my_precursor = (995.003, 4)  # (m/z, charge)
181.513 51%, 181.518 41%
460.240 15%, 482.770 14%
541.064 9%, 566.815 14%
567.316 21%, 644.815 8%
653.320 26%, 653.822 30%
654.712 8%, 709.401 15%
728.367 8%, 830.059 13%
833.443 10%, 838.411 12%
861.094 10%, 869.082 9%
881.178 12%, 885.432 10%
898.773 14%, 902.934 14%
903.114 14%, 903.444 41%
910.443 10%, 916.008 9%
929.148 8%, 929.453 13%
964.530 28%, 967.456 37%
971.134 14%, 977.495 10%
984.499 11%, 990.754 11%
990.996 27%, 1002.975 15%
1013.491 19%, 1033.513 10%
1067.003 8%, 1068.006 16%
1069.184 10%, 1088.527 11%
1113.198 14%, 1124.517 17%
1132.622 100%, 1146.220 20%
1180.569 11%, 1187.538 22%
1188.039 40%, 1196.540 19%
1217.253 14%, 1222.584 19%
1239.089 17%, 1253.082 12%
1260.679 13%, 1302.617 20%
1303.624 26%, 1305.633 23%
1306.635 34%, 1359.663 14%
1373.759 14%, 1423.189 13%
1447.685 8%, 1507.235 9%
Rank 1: RPTAPSVPGRGESYGYEEAQDGSLVLQPAPLQHTGVGR (prob. 90%)
Modified residues: none
Neutral mass: 3975.983 Da
Order not fixed by the main ion series: R1-V7, P8-Y14, G15-Y16, G22-S23, P28-A29, P30-R38
Labelled peaks: {"964.530": "y9", "482.770": "y9++", "1132.622": "y11", "566.815": "y11++", "1260.679": "y12", "1373.759": "y13", "709.401": "b7", "728.367": "b14++", "838.411": "b16++", "902.934": "b17++", "967.456": "b18++", "1002.975": "b19++", "1067.003": "b20++", "1124.517": "b21++", "1196.540": "b23++", "1253.082": "b24++", "1302.617": "b25++", "1423.189": "b27++", "1507.235": "b29++", "1187.538": "b23-H2O++", "1188.039": "b23-NH3++", "990.754": "p-NH3++++"}

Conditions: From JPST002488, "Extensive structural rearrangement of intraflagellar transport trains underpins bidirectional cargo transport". Species: Chlamydomonas reinhardtii. Conditions of this sample: strain: CC-4422 (dhc1b-3, mt+); genotype: dhc1b-3 temperature-sensitive dynein-2 heavy chain mutant; material: cilia; treatment: 34 °C for 10 hours, in situ DSSO cross-linking; medium: Tris-acetate-phosphate (TAP); extract: DSSO cross-linked peptides, size exclusion chromatography fraction; fraction: SEC B2. The protein sample was treated with trypsin for digestion. What were the spectra measured on? Orbitrap Eclipse.